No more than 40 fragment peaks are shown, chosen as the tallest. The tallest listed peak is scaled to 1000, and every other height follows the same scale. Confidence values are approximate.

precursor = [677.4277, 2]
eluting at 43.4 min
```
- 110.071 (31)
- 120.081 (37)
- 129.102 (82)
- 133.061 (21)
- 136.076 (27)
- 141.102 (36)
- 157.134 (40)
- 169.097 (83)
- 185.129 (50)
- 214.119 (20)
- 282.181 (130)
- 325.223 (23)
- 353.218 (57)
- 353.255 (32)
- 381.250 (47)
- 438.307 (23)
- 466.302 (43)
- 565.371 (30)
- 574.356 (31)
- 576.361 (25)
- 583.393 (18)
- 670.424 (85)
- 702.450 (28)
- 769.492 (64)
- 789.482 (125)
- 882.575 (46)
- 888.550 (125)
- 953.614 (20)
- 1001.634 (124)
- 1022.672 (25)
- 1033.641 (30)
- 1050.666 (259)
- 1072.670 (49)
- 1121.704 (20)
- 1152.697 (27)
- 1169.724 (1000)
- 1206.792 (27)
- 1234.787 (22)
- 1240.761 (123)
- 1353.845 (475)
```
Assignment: IAPALVSKKLNVT (99%)
Calculated mass: 1352.8391 Da | Precursor error: +1.3 ppm | Bond coverage: 9 of 12 | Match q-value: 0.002 | Measured neutral mass: 1352.841 Da | Stretches of unproven order: K9-V12
Labelled peaks:
```
- 110.071 (31) "?"
- 120.081 (37) "?"
- 129.102 (82) "?"
- 133.061 (21) "?"
- 136.076 (27) "?"
- 141.102 (36) "int AP-CO"
- 157.134 (40) "a2"
- 169.097 (83) "int AP"
- 185.129 (50) "b2"
- 214.119 (20) "int NV"
- 282.181 (130) "b3"
- 325.223 (23) "a4"
- 353.218 (57) "b4"
- 353.255 (32) "?"
- 381.250 (47) "int PALV"
- 438.307 (23) "a5"
- 466.302 (43) "b5"
- 565.371 (30) "b6"
- 574.356 (31) "y5"
- 576.361 (25) "y11-H2O^2"
- 583.393 (18) "?"
- 670.424 (85) "?"
- 702.450 (28) "y6"
- 769.492 (64) "?"
- 789.482 (125) "y7"
- 882.575 (46) "?"
- 888.550 (125) "y8"
- 953.614 (20) "?"
- 1001.634 (124) "y9"
- 1022.672 (25) "?"
- 1033.641 (30) "?"
- 1050.666 (259) "?"
- 1072.670 (49) "y10"
- 1121.704 (20) "?"
- 1152.697 (27) "y11-NH3"
- 1169.724 (1000) "y11"
- 1206.792 (27) "a12"
- 1234.787 (22) "b12"
- 1240.761 (123) "y12"
- 1353.845 (475) "precursor"
```

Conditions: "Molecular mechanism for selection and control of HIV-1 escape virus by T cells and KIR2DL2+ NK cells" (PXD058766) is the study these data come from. Species in the dataset: Homo sapiens and Human immunodeficiency virus 1. Experimental condition: strain: CD4.221-C*12:02; material: B lymphoblastoid cells; treatment: HIV-1 NL4-3 PolV472A infection; genotype: virus Pol V472A mutant; time: 3 days post infection; extract: HLA class I peptides (W6/32 immunoprecipitation); fraction: odd fraction pool. Measurement was carried out with no protease digestion. Instrument: Q Exactive HF.